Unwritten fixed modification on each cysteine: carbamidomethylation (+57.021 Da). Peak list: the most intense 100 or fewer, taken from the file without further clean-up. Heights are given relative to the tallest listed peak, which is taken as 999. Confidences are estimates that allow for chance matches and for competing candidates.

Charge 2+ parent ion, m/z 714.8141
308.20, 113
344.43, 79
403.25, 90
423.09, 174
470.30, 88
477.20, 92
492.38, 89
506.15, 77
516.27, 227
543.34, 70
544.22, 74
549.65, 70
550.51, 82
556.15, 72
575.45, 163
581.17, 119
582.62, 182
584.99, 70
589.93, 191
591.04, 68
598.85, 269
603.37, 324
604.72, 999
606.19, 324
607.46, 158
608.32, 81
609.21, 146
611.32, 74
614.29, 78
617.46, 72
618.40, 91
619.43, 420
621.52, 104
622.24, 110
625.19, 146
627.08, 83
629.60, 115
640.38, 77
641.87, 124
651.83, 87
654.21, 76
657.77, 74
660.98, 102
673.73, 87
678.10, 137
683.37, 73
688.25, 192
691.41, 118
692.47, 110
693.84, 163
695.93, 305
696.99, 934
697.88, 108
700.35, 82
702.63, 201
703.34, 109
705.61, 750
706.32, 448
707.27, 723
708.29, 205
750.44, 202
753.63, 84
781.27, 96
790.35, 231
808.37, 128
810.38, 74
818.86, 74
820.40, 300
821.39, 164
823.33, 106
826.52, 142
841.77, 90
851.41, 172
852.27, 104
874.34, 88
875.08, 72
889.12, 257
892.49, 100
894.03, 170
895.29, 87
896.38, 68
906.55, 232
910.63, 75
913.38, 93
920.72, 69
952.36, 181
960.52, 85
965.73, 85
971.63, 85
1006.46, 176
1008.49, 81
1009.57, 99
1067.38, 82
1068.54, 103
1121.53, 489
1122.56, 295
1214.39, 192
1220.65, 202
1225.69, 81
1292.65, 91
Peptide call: FCDWITSTENR
ID confidence: almost certain, 99%
Also possible: none
Mods: only the fixed ones
Chemical formula: C61H89N17O21S
Error: -0.2 ppm
Share of listed intensity explained: 24%
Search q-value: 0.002
Observed mass: 1427.614 Da
Stretches of unproven order: F1-C2, S7-R11
Matched peaks: b2 = 308.20 | b3 = 423.09 | a4 = 581.17 | y5 = 606.19 | b4 = 609.21 | prec-H2O²⁺ = 705.61 | y6 = 707.27 | y6 13C = 708.29 | y7 = 820.40 | y7 13C = 821.39 | b6 = 823.33 | y8 = 1006.46 | y9 = 1121.53 | y9 13C = 1122.56

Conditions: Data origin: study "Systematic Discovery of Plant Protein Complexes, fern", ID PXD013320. The sample comes from Ceratopteris richardii. Sample conditions: run type: fraction series; material: frond extract; extract: native extract, size exclusion chromatography. Proteins were proteolysed with trypsin. Data were collected on Orbitrap Fusion. The fragment scans are low resolution (about ±0.5 m/z).